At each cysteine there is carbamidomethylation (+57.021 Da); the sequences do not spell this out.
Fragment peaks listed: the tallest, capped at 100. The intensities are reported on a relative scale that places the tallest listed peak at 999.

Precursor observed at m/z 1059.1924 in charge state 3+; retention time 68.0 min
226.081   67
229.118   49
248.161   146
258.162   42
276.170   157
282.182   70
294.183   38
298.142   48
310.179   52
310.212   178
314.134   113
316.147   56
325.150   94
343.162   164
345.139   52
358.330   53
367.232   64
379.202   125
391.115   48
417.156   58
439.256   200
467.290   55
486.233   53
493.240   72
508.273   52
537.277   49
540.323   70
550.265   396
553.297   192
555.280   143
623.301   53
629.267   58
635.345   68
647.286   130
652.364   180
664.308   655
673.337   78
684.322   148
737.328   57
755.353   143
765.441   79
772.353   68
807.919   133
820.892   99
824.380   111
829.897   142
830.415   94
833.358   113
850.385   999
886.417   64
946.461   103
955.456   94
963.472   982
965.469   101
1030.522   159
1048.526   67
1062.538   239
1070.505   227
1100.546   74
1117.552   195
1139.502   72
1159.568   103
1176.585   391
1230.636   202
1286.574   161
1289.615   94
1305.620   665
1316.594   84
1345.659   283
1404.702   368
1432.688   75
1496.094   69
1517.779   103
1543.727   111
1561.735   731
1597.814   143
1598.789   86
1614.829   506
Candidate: FKPLAGTDEASLDSEPLVENVLWNGNMTK
Est. probability: 98%
Also possible: none in contention
Mods: none
Molecular formula: C140H219N35O47S
Bond coverage: 19 of 28
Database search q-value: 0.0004
Protein: Coilin (COIL, Q8RWK8)
Residues: 340-368
Stretches of unproven order: F1-K2, P3-A10, T28-K29
Ions assigned: 229.118 (int LD); 248.161 (y2); 258.162 (b2-H2O); 276.170 (b2); 282.182 (int PLA); 298.142 (int SLD-H2O); 310.212 (int PLV); 314.134 (int SEP); 316.147 (int SLD); 325.150 (int VEN-H2O); 343.162 (int VEN); 345.139 (int AGTD); 379.202 (y3); 417.156 (int NGNM); 439.256 (int EPLV); 493.240 (y4); 540.323 (b5-NH3); 550.265 (y5); 553.297 (int PLVEN); 555.280 (int PLAGTD); 647.286 (y6-NH3); 652.364 (int PLVENV); 664.308 (y6); 673.337 (b13 2+); 807.919 (y14 2+); 820.892 (b16-H2O 2+); 829.897 (b16 2+); 833.358 (y7-NH3); 850.385 (y7); 963.472 (y8); 1030.522 (b10); 1062.538 (y9); 1117.552 (b11); 1159.568 (y10-NH3); 1176.585 (y10); 1230.636 (b12); 1305.620 (y11); 1345.659 (b13); 1404.702 (y12); 1432.688 (b14); 1517.779 (y13); 1543.727 (b15-H2O); 1561.735 (b15); 1597.814 (y14-NH3); 1614.829 (y14)

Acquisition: This sample is of Arabidopsis thaliana origin. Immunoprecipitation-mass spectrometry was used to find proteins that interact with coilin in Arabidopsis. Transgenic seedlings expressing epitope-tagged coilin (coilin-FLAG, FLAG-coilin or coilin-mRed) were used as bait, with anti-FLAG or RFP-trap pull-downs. The sample: strain: Col-0; material: seedlings; time: 2 weeks old. enzyme=trypsin. Which instrument and fragmentation? Q Exactive and HCD.